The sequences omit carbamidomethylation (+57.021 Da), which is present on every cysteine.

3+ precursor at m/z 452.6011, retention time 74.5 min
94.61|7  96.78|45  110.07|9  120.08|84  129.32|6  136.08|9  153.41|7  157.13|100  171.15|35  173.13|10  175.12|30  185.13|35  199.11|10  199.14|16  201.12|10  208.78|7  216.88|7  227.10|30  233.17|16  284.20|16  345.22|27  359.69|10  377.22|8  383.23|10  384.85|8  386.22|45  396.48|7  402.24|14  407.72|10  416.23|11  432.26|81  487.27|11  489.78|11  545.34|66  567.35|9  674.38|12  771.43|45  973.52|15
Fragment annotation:
- y1 +R, 175.12
- y3 +AV, 345.22
- y4 +S, 432.26
- y5 +I, 545.34
- y6 +E, 674.38
- y7 +P, 771.43
- y7++, 386.22
- y9 +TT, 973.52
- y9++, 487.27
- b2 +AI, 185.13
- b3 +V, 284.20
- y7-H2O++, 377.22
- b6-H2O, 567.35
- a2, 157.13
- int. VV-CO, 171.15
- int. VT-CO, 173.13
- int. TP, 199.11
- int. VV, 199.14
- int. VT, 201.12
- int. PE, 227.10
Candidate sequences:
- AIVVTTPEISAVR, probability 99%
Modifications: none
Chemical formula: C60H106N16O19
Calculated mass: 1354.7820 Da
Precursor mass error: -0.4 ppm
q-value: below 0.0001
Source protein: Septum site-determining protein MinD (minD, Q01464)
Position in protein: 139-151
Species: Bacillus subtilis
Precursor neutral mass: 1354.781 Da

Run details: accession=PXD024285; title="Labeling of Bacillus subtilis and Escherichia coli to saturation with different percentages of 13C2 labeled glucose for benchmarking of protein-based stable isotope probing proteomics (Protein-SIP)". The study's record names Escherichia coli and Bacillus subtilis subsp. subtilis 6051-HGW. Conditions of this sample: strain: ATCC 6051; material: cells; medium: Bacillus minimal medium with glucose; treatment: glucose-2-13C labeling; dose: 0% 13C2 glucose (natural abundance). The proteins were cleaved with trypsin. Fragmentation: HCD; instrument: Q Exactive Plus.